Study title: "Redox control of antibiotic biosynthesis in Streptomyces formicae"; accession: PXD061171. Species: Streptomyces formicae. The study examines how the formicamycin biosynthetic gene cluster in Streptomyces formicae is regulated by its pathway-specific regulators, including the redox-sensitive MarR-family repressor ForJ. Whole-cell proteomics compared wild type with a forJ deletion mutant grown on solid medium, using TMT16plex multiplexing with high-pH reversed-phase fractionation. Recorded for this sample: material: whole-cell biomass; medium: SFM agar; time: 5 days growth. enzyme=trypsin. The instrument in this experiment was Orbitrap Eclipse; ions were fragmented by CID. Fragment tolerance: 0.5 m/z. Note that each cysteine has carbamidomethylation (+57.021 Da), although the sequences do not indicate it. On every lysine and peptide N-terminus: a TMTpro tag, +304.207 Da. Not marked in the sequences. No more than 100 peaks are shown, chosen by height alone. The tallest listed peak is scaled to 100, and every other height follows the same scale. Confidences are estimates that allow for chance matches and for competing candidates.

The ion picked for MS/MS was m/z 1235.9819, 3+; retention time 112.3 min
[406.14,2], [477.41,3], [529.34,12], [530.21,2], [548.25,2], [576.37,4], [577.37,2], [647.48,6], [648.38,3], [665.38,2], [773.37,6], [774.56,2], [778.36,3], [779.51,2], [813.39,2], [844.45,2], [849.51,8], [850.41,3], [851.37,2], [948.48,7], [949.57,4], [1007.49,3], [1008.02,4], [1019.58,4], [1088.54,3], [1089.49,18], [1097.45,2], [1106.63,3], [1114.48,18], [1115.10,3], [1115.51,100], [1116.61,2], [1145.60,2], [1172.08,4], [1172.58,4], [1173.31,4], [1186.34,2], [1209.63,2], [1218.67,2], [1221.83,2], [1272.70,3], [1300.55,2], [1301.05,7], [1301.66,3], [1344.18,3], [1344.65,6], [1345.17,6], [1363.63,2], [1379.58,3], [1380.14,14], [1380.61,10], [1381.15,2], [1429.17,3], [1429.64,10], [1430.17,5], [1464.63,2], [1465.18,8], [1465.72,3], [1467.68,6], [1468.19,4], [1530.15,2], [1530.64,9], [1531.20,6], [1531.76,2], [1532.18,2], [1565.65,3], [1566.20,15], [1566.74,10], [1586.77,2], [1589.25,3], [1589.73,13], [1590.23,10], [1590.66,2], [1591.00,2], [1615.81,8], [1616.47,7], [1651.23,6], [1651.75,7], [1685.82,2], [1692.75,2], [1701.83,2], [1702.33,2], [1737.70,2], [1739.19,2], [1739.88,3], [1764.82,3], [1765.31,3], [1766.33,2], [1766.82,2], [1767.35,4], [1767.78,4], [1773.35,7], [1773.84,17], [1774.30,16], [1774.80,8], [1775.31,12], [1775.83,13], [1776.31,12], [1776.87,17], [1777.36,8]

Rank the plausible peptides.
TAVAMAVASGAESLEAAAVVSGETALRDEDLAAVR, 0.99

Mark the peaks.
* 529.34 = y5
* 773.37 = y7
* 665.38 = y12++
* 1007.49 = y20++
* 1172.08 = y23++
* 1344.18 = y27++
* 1380.14 = y28++
* 1429.64 = y29++
* 1465.18 = y30++
* 1530.64 = y31++
* 1566.20 = y32++
* 477.41 = b2
* 576.37 = b3
* 647.48 = b4
* 778.36 = b5
* 849.51 = b6
* 948.48 = b7
* 1019.58 = b8
* 1106.63 = b9
* 1363.63 = b12
* 1692.75 = b15
* 1589.73 = b30++
* 1088.54 = b9-H2O
* 1115.51 = b22-H2O++
* 530.21 = y5 13C
* 577.37 = b3 13C
* 648.38 = b4 13C
* 774.56 = y7 13C
* 779.51 = b5 13C
* 850.41 = b6 13C
* 949.57 = b7 13C